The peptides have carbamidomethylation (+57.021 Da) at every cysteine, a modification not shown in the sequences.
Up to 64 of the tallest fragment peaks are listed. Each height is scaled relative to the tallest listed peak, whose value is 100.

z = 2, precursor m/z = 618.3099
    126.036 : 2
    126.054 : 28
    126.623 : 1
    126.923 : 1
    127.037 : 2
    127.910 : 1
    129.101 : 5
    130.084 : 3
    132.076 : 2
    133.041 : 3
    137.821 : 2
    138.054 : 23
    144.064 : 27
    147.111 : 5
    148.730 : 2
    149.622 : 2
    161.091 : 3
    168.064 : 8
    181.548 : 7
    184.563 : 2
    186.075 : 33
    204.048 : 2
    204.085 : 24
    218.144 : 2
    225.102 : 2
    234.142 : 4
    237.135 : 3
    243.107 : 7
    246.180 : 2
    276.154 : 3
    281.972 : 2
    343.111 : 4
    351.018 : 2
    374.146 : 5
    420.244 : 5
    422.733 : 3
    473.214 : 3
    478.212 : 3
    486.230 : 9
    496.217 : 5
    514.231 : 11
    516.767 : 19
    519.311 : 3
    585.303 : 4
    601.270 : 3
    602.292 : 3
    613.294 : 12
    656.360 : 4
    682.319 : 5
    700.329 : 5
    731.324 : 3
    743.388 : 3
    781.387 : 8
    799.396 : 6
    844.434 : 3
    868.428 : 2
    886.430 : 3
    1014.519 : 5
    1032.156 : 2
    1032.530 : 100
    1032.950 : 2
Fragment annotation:
ion	m/z
y1+	147.111
y2+	234.142
y4+	420.244
y5+	519.311
y6+	656.360
y8++	422.733
b5+	514.231
b6+	613.294
b7+	700.329
b8+	799.396
b9+	886.430
y1-H2O+	129.101
y1-NH3+	130.084
b5-H2O+	496.217
b7-H2O+	682.319
b8-H2O+	781.387
b9-H2O+	868.428
a2+	161.091
a5+	486.230
a6+	585.303
HexNAc fragment	138.054
HexNAc fragment	144.064
HexNAc-2H2O	168.064
HexNAc-H2O	186.075
HexNAc	204.085
Y0++	516.767
Y0+	1032.530
HV internal	237.135
Assignment: TSTSHVSVSK plus O-linked sugar of composition HexNAc1 (+203.079 Da), site not determined
Estimated confidence: probable

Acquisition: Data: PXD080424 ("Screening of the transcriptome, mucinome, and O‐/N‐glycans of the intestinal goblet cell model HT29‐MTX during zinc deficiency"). Material from Homo sapiens was analysed. The proteins had been digested by trypsin. Spectra from Orbitrap Eclipse, fragmentation method HCD.